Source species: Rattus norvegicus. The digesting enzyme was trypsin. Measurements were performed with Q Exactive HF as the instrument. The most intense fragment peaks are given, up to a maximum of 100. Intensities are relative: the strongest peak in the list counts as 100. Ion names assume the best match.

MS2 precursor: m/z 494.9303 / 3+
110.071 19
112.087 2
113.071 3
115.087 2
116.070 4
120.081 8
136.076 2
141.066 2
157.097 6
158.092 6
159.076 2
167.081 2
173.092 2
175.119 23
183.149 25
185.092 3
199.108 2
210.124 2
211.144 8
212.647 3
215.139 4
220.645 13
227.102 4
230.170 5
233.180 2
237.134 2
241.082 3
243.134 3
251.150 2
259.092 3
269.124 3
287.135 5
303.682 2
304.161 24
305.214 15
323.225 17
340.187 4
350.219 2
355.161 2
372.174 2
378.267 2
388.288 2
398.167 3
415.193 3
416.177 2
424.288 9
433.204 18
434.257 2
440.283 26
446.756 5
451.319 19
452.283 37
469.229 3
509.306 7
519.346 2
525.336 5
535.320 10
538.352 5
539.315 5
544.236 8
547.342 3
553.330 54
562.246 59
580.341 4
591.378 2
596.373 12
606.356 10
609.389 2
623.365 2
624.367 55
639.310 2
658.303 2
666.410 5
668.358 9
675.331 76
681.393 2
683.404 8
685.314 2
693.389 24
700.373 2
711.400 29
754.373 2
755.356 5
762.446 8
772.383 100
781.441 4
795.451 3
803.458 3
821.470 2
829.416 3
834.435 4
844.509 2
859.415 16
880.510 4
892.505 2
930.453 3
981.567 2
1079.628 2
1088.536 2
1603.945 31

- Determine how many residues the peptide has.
  The peptide has 10 residues.

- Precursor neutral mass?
  1481.769 Da, which is the difference m/z − 1.00728 multiplied by 3.

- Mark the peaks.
  - 772.383: y6
- 675.331: y5
- 562.246: y4
- 624.367: b3
- 553.330: b2
- 452.283: b1
- 711.400: b4
- 183.149: internal-PL-CO
- 304.161: y2
- 693.389: b4-H2O
- 175.119: y1
- 433.204: y3
- 859.415: y7
- 305.214: cleaved tag
- 596.373: a3
- 606.356: b3-H2O
- 535.320: b2-H2O
- 424.288: a1
- 683.404: a4
- 120.081: imm(F)
- 211.144: internal-PL
- 544.236: y4-H2O
- 157.097: internal-SP-CO
- 158.092: y1-NH3
- 755.356: y6-NH3
- 525.336: a2
- 287.135: y2-NH3
- 340.187: internal-PLE
- 215.139: internal-LE-CO
- 243.134: internal-LE
- 185.092: internal-SP
- 241.082: internal-EE-H2O
- 930.453: y8
- 259.092: internal-EE
- 469.229: internal-PLEE
- 415.193: y3-H2O
- 167.081: internal-SP-H2O
- 658.303: y5-NH3
- 173.092: internal-TA
- 112.087: imm(R-NH3)
- 754.373: y6-H2O
- 159.076: internal-AS
- 416.177: y3-NH3
- 372.174: internal-LEE
- 141.066: internal-AS-H2O

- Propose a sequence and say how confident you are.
  [+304.2071]-FTASPLEEER (confidence 0.99)

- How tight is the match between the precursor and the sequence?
  The error is +0.3 ppm, given a calculated m/z of 494.9302.

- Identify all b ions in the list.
  b1, b2, b3 and b4.

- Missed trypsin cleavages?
  The peptide contains none.

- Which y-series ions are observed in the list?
  y1, y2, y3, y4, y5, y6, y7 and y8.